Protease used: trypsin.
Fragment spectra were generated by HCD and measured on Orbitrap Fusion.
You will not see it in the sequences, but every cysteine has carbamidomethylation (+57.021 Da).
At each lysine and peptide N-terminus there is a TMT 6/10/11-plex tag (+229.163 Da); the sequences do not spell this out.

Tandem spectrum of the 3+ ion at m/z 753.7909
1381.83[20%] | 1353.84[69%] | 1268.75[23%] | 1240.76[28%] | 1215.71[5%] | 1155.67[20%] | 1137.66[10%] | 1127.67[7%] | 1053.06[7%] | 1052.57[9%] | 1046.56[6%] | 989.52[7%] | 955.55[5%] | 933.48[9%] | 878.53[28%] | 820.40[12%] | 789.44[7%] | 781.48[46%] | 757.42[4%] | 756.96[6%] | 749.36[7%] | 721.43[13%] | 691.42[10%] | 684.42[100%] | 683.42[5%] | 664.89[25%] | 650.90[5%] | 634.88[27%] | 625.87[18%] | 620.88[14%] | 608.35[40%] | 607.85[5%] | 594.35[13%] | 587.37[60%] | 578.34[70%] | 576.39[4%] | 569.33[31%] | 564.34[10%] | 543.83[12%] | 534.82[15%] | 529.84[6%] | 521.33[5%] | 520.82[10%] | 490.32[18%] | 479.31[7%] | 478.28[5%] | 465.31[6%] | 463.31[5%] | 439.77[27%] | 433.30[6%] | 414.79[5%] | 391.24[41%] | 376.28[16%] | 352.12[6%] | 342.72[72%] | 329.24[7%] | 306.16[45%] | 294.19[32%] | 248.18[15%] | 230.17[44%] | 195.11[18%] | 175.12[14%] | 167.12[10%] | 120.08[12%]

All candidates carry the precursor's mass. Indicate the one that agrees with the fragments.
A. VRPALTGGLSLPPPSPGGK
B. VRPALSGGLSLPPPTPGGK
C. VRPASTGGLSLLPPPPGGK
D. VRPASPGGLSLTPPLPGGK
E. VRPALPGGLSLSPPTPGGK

C, which is VRPASTGGLSLLPPPPGGK. Counting the matched b and y ions gives 6 for A, 6 for B, 21 for C, 7 for D and 6 for E.

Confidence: almost certain
Fragment matches:
- internal PP-CO, 167.12
- internal PP, 195.11
- cleaved tag, 230.17
- y4++, 294.19
- b1+, 329.24
- y5++, 342.72
- y1+, 376.28
- y6++, 391.24
- y2+, 433.30
- y7++, 439.77
- b8++, 478.28
- y3+, 490.32
- b9++, 534.82
- b10-H2O++, 569.33
- b10++, 578.34
- y4+, 587.37
- b11-H2O++, 625.87
- b11++, 634.88
- y5+, 684.42
- b12++, 691.42
- y6+, 781.48
- y7+, 878.53
- b8+, 955.55
- a10+, 1127.67
- b10-H2O+, 1137.66
- b10+, 1155.67
- a11+, 1240.76
- b11+, 1268.75
- a12+, 1353.84
- b12+, 1381.83